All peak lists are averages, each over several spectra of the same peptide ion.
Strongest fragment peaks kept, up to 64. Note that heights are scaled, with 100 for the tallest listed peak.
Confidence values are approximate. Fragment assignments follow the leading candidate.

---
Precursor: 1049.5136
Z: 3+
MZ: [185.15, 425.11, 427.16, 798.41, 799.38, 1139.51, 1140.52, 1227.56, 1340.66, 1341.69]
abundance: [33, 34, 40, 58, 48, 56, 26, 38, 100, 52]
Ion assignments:
* 1139.51 = y11
* 1340.66 = y13 +NS
* 1140.52 = y11 iso1
* 1341.69 = y13 iso1
Putative peptide: AVPELEAEPEPSELN[Deamidated]TVNSSGLFSVVSTDK (less likely); or AVPELEAEPEPSELNTVN[Deamidated]SSGLFSVVSTDK (less likely)

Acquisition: The sample comes from Zea mays. How were the ions fragmented? By HCD. Low-resolution MS/MS; allow 0.5 m/z on fragment masses.